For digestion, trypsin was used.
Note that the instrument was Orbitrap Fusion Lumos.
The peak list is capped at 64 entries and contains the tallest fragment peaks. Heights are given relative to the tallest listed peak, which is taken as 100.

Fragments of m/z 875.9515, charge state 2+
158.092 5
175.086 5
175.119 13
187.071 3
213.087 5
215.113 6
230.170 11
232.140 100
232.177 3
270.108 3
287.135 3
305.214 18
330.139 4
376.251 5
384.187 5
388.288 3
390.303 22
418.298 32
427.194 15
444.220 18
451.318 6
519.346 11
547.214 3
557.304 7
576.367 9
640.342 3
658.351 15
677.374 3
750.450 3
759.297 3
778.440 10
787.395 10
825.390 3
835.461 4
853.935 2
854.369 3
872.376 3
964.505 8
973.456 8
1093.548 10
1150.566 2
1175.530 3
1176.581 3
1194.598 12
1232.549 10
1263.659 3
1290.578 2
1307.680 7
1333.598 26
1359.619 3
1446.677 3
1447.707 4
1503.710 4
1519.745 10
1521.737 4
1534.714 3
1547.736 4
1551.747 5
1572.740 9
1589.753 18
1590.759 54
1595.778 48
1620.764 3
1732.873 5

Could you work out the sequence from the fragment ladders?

Converting the precursor at m/z 875.9515 (2+) to neutral mass gives 1749.888 Da.

y ions in order from the C-terminus, measured from water plus a proton (19.018):
y1 175.119: +156.101 = R
y2 232.140: +57.021 = G
y4 444.220: +212.080 = a gap that could be D + P
y5 557.304: +113.084 = L/I
y6 658.351: +101.047 = T
y7 787.395: +129.044 = E
y(n) 973.456: +186.061 = a gap that could be W, or A + D, or E + G
y(n) 1175.530: +202.074 = a gap that could be A + M, or C + V, or D + S
y(n) 1232.549: +57.019 = G
y(n) 1333.598: +101.049 = T
Taking the last y ion from MH+ leaves 417.30 = L/I with the terminal +304.21

b series, N-terminal residue first, counted from a proton (1.007):
b1 418.298: +417.291 = L/I with the terminal +304.21
b2 519.346: +101.048 = T
b3 576.367: +57.021 = G
b(n) 778.440: +202.073 = a gap that could be A + M, or C + V, or D + S
b(n) 835.461: +57.021 = G
b(n) 964.505: +129.044 = E
b(n) 1093.548: +129.043 = E
b(n) 1194.598: +101.050 = T
b(n) 1307.680: +113.082 = L/I
b(n) 1519.745: +212.065 = a gap that could be D + P
From the final b ion to the full peptide (MH+, water subtracted): 213.14 = a gap that could be G + R

Combined: (+304.21)-LTG<gap 202.073>GEETL<gap 212.065>GR. These steps give only the mass of each gap. L is written for L/I.

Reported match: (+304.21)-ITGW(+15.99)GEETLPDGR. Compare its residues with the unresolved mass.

- W(+15.99): calculated 202.074, observed 202.073
- PD: calculated 212.080, observed 212.065
Whole peptide: calculated 1749.886 Da, measured 1749.888.

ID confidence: probable, 90%
Matched peaks: 232.140 -> y2; 418.298 -> b1; 1333.598 -> y12; 390.303 -> a1; 305.214 -> intact tag; 444.220 -> y4; 658.351 -> y6; 427.194 -> y4-NH3; 175.119 -> y1; 1194.598 -> b8; 519.346 -> b2; 778.440 -> b4; 1093.548 -> b7; 787.395 -> y7; 1519.745 -> b11; 1232.549 -> y11; 576.367 -> b3; 964.505 -> b6; 973.456 -> y9; 1307.680 -> b9; 557.304 -> y5; 215.113 -> y2-NH3; 213.087 -> PD internal; 158.092 -> y1-NH3; 835.461 -> b5; 330.139 -> y3-NH3; 750.450 -> a4; 1175.530 -> y10; 1176.581 -> b8-H2O; 270.108 -> PDG internal; 640.342 -> y6-H2O; 187.071 -> GE internal